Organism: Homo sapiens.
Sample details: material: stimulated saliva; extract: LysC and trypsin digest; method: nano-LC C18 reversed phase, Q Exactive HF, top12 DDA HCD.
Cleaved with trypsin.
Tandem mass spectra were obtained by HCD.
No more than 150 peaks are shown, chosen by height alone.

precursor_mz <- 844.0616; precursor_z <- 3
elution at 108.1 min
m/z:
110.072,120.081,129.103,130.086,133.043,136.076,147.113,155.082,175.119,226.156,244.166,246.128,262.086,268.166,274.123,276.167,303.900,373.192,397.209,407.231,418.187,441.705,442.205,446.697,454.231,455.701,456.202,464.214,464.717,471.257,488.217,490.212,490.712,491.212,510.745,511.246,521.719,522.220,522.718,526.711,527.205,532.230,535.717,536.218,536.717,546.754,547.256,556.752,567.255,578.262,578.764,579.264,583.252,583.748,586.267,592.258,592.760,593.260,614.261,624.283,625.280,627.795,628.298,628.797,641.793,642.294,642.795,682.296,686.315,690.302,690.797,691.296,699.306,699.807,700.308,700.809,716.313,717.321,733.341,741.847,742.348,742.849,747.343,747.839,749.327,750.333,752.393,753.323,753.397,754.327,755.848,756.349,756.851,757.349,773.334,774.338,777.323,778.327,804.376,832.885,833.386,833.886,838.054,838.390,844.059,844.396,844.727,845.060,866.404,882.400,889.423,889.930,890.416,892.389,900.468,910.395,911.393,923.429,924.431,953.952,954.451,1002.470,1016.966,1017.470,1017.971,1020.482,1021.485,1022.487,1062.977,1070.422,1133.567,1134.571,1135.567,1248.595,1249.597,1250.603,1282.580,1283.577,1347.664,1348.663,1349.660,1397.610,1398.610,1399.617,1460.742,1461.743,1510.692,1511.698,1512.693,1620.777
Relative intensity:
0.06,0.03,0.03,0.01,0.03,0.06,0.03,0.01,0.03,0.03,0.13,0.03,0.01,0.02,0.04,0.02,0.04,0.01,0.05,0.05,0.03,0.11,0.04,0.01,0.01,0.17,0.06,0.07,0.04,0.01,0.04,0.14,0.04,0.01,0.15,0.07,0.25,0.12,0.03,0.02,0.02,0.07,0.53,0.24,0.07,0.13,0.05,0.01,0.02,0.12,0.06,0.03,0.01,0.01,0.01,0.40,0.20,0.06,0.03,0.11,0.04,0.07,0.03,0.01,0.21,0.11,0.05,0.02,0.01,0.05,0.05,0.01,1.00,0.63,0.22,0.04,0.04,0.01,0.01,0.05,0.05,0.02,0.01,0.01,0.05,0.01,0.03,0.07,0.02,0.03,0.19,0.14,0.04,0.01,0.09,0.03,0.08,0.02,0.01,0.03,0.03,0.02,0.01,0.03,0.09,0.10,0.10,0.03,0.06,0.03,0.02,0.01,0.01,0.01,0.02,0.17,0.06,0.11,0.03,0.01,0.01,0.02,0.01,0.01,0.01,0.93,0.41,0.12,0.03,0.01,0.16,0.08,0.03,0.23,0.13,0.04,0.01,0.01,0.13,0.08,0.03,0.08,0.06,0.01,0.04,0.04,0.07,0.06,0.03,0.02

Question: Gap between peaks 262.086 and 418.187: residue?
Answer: For a gap of 156.101, the match is arginine (R), with residue mass 156.101.

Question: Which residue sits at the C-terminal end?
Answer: Lysine, K.

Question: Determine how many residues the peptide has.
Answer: 22 amino acid residues.

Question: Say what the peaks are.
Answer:
147.113,y1 +K
244.166,y2 +P
407.231,y3 +Y
567.255,y4 +C[+57.0215]
624.283,y5 +G
753.323,y6 +E
866.404,y7 +L
923.429,y8 +G
1020.482,y9 +P
510.745,y9^2
1133.567,y10 +L
1248.595,y11 +D
1347.664,y12 +V
1460.742,y13 +L
1620.777,y14 +C[+57.0215]
262.086,b2 +TC[+57.0215]
418.187,b3 +R
532.230,b4 +N
716.313,b6 +PS
773.334,b7 +G
910.395,b8 +H
455.701,b8^2
1070.422,b9 +C[+57.0215]
535.717,b9^2
592.258,b10^2 +L
1282.580,b11 +V
641.793,b11^2
1397.610,b12 +D
699.306,b12^2
1510.692,b13 +L
755.848,b13^2
804.376,b14^2 +P
832.885,b15^2 +G
889.423,b16^2 +L
953.952,b17^2 +E
129.103,y1-H2O
130.086,y1-NH3
226.156,y2-H2O
1002.470,y9-H2O
892.389,b8-H2O
446.697,b8-H2O^2
526.711,b9-H2O^2
527.205,b9-NH3^2
583.252,b10-H2O^2
690.302,b12-H2O^2
882.400,a8
838.054,prec-H2O^3
838.390,prec-NH3^3
844.059,prec^3
155.082,internal PG
246.128,internal C[+57.0215]L-CO
268.166,internal LPG
274.123,internal C[+57.0215]L
373.192,internal C[+57.0215]LV
397.209,internal PGLE
454.231,internal PGLEG
488.217,internal C[+57.0215]LVD
614.261,internal PGLEGC[+57.0215]
110.072,H immonium
133.043,C(cam) immonium
136.076,Y immonium
456.202,b8^2+i
511.246,y9^2+i
536.218,b9^2+i
536.717,b9^2+2i
583.748,b10-H2O^2+i
592.760,b10^2+i
593.260,b10^2+2i
642.294,b11^2+i
642.795,b11^2+2i
699.807,b12^2+i
700.308,b12^2+2i
700.809,b12^2+3i
717.321,b6+i
754.327,y6+i
756.349,b13^2+i
756.851,b13^2+2i
757.349,b13^2+3i
774.338,b7+i
833.386,b15^2+i
833.886,b15^2+2i
844.396,prec^3+i
844.727,prec^3+2i
845.060,prec^3+3i
889.930,b16^2+i
911.393,b8+i
924.431,y8+i
954.451,b17^2+i
1021.485,y9+i
1022.487,y9+2i
1134.571,y10+i
1135.567,y10+2i
1249.597,y11+i
1250.603,y11+2i
1283.577,b11+i
1348.663,y12+i
1349.660,y12+2i
1398.610,b12+i
1399.617,b12+2i
1461.743,y13+i
1511.698,b13+i
1512.693,b13+2i

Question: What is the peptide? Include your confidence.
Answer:
1) TC[+57.0215]RNPSGHC[+57.0215]LVDLPGLEGC[+57.0215]YPK (confident, 99%)

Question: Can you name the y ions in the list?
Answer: y1, y2, y3, y4, y5, y6, y7, y8, y9, y10, y11, y12, y13 and y14.

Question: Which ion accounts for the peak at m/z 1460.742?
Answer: Ion: y13. m/z: 1460.742. Corresponds to the last 13 residues (LVDLPGLEGCYPK), charge 1+.

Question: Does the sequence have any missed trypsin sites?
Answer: Number missed: 1, directly after R3.

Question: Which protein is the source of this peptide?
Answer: Mucin-5B (MUC5B, Q9HC84), residues 1178 to 1199.